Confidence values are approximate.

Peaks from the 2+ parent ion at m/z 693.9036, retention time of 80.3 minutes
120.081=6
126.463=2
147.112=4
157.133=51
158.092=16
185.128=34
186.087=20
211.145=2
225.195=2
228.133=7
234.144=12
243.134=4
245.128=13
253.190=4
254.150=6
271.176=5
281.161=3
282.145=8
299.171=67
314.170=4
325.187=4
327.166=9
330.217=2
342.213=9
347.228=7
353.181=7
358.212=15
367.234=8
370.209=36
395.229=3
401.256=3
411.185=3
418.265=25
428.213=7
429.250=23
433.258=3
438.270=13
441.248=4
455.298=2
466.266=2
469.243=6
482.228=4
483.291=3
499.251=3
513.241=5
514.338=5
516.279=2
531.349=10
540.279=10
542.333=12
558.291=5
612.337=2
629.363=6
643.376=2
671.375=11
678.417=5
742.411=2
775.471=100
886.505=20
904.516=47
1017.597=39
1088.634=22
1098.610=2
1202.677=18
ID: ALNALEPFIALSK
Posterior probability: 99%
Formula: C65H107N15O18
Theoretical neutral mass: 1385.7919 Da
Share of listed intensity explained: 84%
Backbone bonds with an ion: 11 of 12
Protein: PCI domain-containing protein (SMACR_01611, A0A8S8ZZ57)
Protein's organism: Sordaria macrospora
Neutral mass: 1385.793 Da
Order taken from the database: A1-L2
Labelled peaks: 120.081 [immonium F] | 147.112 [y_1] | 157.133 [a_2] | 158.092 [NA-CO internal] | 185.128 [b_2] | 186.087 [NA internal] | 228.133 [LN internal] | 234.144 [y_2] | 243.134 [LE internal] | 245.128 [PF internal] | 271.176 [a_3] | 281.161 [b_3-H2O] | 282.145 [b_3-NH3] | 299.171 [b_3] | 314.170 [ALE internal] | 342.213 [a_4] | 347.228 [y_3] | 353.181 [b_4-NH3] | 358.212 [PFI internal] | 370.209 [b_4] | 418.265 [y_4] | 428.213 [NALE internal] | 429.250 [PFIA internal] | 455.298 [a_5] | 466.266 [b_5-NH3] | 483.291 [b_5] | 531.349 [y_5] | 542.333 [PFIAL internal] | 612.337 [b_6] | 629.363 [PFIALS internal] | 678.417 [y_6] | 775.471 [y_7] | 886.505 [y_8-H2O] | 904.516 [y_8] | 1017.597 [y_9] | 1088.634 [y_10] | 1202.677 [y_11]

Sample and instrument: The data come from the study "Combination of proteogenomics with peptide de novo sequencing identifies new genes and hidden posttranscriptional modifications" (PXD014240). Material from Sordaria macrospora was analysed. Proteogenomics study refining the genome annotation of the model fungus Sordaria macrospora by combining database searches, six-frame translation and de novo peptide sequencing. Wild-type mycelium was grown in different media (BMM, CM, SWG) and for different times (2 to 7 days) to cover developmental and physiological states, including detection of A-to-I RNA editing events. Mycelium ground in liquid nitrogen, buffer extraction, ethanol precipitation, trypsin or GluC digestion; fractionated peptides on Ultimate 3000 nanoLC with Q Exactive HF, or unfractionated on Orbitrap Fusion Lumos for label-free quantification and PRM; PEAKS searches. Sample conditions: strain: R19027 (wild type); genotype: wild type; genome: PRJNA391581; material: mycelium; time: 7 days; medium: BMM liquid medium; method: trypsin digestion, pH 8. Peptides were generated by digestion with trypsin.